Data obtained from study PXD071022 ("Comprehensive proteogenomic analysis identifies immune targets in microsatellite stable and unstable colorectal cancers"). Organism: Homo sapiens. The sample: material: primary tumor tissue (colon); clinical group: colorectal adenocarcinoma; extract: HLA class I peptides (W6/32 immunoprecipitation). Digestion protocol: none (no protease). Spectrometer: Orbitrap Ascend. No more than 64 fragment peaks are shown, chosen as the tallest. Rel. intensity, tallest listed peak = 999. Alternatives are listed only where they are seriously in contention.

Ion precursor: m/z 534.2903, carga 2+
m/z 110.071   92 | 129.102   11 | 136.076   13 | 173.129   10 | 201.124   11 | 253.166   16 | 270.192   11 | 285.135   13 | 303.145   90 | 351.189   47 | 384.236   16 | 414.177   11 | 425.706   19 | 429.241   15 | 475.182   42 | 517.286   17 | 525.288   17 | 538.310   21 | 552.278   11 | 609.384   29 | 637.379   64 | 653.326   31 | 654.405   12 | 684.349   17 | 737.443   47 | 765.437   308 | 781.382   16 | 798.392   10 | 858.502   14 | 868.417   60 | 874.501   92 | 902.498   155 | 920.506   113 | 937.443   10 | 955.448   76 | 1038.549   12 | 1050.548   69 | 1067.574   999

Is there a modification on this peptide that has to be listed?
Nope.

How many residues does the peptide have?
Residue count: 9.

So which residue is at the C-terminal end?
F = phenylalanine.

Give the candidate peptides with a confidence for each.
IRNPGVQHF
ID confidence: 99%
Alternatives: n/a

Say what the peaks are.
imm H at 110.071, b2-NH3 at 253.166, b2 at 270.192, y2-H2O at 285.135, y2 at 303.145, b3 at 384.236, y3-NH3 at 414.177, p-H2O^2+ at 525.288, b5 at 538.310, a6 at 609.384, b6 at 637.379, y6 at 684.349, a7 at 737.443, b7 at 765.437, y7 at 798.392, a8 at 874.501, b8 at 902.498, p at 1067.574